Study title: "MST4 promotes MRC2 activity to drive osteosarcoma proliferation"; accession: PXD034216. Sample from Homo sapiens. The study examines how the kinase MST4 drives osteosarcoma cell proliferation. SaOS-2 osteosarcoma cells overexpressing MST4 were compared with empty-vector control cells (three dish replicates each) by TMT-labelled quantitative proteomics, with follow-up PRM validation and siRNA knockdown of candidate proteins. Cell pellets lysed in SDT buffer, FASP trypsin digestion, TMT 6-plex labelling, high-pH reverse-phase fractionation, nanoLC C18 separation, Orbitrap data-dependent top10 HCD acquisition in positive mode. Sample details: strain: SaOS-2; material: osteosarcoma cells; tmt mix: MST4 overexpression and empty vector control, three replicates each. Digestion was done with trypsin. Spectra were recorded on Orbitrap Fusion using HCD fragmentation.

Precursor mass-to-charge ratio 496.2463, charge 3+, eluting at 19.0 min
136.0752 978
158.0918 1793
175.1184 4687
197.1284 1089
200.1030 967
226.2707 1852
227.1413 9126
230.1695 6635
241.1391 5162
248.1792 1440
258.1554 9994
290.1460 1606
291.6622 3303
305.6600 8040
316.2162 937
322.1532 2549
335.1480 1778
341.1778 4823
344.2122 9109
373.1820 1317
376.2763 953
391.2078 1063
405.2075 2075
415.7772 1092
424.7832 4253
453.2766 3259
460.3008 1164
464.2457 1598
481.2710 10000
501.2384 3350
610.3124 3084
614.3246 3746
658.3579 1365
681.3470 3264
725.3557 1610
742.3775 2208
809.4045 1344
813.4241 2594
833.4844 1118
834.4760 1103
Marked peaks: y1-NH3 158.0918, y1 175.1184, internal AQ 200.1030, intact tag 230.1695, b2++ 241.1391, y2-CH4SO 258.1554, b3++ 305.6600, a1 316.2162, y2 322.1532, b4++ 341.1778, b1 344.2122, y3-CH4SO 373.1820, b5++ 405.2075, a2 453.2766, b2-NH3 464.2457, b2 481.2710, y4-CH4SO 501.2384, b3 610.3124, y5-CH4SO 614.3246, b4 681.3470, y6-CH4SO 742.3775, b5 809.4045, y7-CH4SO 813.4241
Hits:
- [TMT6plex]-NHEAQIQDM[Oxidation]R - 99%
Mods: a TMT 6/10/11-plex tag on the N-terminus and oxidation on M9
Monoisotopic mass: 1485.7197 Da
Share of listed intensity explained: 73%
Backbone bonds with an ion: 7 of 9
From protein: Myosin-10 (MYH10, P35580)
Location: 1189-1198